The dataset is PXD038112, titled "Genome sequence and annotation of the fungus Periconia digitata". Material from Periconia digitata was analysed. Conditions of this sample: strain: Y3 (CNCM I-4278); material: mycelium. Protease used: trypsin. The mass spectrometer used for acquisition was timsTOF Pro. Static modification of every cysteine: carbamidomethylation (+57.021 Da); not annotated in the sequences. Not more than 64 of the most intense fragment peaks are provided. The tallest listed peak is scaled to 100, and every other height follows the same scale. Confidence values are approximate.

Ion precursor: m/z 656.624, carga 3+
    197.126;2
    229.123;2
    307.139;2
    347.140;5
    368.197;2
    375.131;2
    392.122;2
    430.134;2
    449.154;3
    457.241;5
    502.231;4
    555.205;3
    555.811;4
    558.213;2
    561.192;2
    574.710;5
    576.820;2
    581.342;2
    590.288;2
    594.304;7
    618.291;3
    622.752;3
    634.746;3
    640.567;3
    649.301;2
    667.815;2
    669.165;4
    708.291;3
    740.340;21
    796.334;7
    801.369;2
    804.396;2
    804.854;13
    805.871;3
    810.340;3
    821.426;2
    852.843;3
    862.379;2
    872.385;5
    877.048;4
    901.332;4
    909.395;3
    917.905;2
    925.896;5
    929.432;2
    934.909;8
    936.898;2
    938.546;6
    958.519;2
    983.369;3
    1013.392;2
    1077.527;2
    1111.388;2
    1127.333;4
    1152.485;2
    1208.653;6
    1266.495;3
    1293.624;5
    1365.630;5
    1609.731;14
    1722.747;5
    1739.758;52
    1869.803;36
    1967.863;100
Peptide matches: {"VEMENADKDDNIHYFK": "high, 99%"}
Modified residues: none
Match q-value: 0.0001
Protein's organism: Periconia digitata
Peak labels: 229.123 is y3^2 | 375.131 is int(MEN) | 457.241 is y3 | 590.288 is y9^2 | 594.304 is y4 | 740.340 is y12^2 | 804.396 is y6-NH3 | 804.854 is y13^2 | 821.426 is y6 | 925.896 is y15-H2O^2 | 934.909 is y15^2 | 1365.630 is y11 | 1722.747 is y14-NH3 | 1739.758 is y14 | 1967.863 is parent